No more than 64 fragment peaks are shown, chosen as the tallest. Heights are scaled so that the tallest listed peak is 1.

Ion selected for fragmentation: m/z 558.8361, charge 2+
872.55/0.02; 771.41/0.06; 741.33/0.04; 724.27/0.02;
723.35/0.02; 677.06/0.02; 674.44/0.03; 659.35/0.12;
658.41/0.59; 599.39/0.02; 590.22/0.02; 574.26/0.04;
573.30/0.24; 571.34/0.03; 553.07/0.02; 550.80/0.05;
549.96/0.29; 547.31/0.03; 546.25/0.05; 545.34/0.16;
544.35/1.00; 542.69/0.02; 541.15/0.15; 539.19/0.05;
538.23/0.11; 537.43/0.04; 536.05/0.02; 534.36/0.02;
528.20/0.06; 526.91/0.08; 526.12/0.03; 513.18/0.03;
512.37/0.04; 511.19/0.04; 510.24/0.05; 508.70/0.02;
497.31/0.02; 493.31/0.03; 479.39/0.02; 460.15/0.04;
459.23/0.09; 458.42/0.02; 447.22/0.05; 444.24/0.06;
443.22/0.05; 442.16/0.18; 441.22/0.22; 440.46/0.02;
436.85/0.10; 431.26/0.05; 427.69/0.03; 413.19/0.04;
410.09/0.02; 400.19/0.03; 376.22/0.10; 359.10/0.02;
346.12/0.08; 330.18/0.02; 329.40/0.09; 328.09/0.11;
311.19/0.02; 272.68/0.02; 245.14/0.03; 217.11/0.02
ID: MLTINPAK[+229.1629] [confident]
Mods: a TMT 6/10/11-plex tag on K8
Precursor mass error: +0.1 ppm
Matched intensity: 68%
Neutral mass: 1115.658 Da
Ions assigned:
- 544.35: y_3
- 658.41: y_4
- 549.96: precursor-18^2
- 573.30: b_5
- 441.22: b_4-18
- 545.34: y_3+i
- 659.35: y_4+i
- 328.09: b_3-18
- 436.85: y_6^2
- 376.22: y_1
- 459.23: b_4
- 346.12: b_3
- 771.41: y_5
- 447.22: y_2
- 431.26: a_4
- 574.26: b_5+i
- 460.15: b_4+i
- 741.33: b_7
- 245.14: b_2
- 493.31: y_7^2
- 217.11: a_2
- 724.27: b_7-17
- 872.55: y_6
- 723.35: b_7-18

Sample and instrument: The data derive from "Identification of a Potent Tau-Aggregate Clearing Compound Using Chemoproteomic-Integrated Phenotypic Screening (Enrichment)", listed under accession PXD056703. Sample source (organism): Homo sapiens. Chemoproteomic target identification for a tau-aggregate clearing compound: SH-SY5Y cells were treated with photoaffinity/alkyne probe compounds with or without excess competitor compound, and probe-labelled proteins were enriched and quantified by TMT multiplexing. The study aims to find the protein targets (e.g. ER thioredoxin-domain proteins) that mediate tau aggregate clearance. Protease: trypsin. Acquired on Orbitrap Fusion Lumos with CID. Fragments were measured at unit resolution, so match them within 0.5 m/z.